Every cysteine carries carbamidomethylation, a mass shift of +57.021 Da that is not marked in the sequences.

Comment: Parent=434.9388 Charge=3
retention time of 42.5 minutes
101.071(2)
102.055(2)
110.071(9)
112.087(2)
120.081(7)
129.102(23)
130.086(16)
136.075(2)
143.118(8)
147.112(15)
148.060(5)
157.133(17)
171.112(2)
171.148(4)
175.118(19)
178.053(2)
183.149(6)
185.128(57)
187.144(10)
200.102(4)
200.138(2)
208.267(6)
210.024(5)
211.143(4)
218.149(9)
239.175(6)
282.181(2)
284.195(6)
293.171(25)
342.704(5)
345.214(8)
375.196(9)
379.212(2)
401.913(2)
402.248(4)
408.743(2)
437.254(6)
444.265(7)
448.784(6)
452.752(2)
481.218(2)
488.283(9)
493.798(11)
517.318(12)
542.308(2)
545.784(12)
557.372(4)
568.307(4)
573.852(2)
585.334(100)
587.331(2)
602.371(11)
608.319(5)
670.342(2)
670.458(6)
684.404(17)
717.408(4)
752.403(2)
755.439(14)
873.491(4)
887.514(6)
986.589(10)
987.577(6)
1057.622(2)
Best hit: VGLHARPAALVAK
Est. probability: 0.99
Competing matches: n/a
Bond coverage: 8 of 12
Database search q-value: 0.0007
Taxon: Amycolatopsis mediterranei
Observed mass: 1301.795 Da
Peak labels:
mz,ion
110.071,Imm-H
112.087,Imm-R-NH3
129.102,a2
130.086,y1-NH3
147.112,y1
200.138,y2-H2O
218.149,y2
284.195,int. ALV
345.214,y10 3+
401.913,y12 3+
437.254,b9 2+
448.784,y9 2+
493.798,b10 2+
517.318,y10 2+
573.852,y11 2+
602.371,y12 2+
873.491,b9
986.589,b10

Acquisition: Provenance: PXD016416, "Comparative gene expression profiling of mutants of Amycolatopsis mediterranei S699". The sample originates from Amycolatopsis mediterranei S699. Sample details: material: cells. Peptides were generated by digestion with trypsin. Source instrument: Q Exactive.